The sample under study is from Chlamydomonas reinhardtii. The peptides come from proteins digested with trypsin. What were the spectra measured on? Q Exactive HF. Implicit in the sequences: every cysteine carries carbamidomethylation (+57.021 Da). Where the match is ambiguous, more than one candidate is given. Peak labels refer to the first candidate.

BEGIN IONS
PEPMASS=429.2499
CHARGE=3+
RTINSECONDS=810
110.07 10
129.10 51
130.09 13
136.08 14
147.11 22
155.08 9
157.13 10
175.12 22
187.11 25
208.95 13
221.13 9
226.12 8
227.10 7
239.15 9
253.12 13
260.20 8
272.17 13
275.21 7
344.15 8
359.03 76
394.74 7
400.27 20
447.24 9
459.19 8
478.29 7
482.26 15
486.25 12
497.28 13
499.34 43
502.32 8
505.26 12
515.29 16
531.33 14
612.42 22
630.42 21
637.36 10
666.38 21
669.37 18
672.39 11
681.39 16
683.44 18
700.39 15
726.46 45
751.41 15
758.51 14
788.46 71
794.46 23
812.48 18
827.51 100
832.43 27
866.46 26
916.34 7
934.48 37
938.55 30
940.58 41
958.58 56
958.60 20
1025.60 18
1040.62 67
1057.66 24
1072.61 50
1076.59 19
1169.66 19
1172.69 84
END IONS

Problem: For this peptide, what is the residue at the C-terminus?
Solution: Lysine, symbol K.

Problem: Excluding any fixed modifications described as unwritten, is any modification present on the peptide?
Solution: Yes, acetylation on the N-terminus.

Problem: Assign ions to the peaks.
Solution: 147.11 = y1, 260.20 = y2, 502.32 = y4, 630.42 = y5, 758.51 = y6, 958.60 = y8, 1057.66 = y9, 1172.69 = y10, 129.10 = y1-H2O, 130.09 = y1-NH3, 940.58 = y8-H2O, 1040.62 = y9-NH3, 505.26 = b9-NH3 2+

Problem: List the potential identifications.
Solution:
* (+42.01)-ADVEAKKEIIK: firm, 99%

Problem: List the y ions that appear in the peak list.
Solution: y1, y2, y4, y5, y6, y8, y9 and y10.

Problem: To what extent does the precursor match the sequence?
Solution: The computed m/z is 429.2502; the error is therefore -0.8 ppm.

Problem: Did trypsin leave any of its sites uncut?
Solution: The enzyme failed to cut after K6 and K7, giving a count of 2.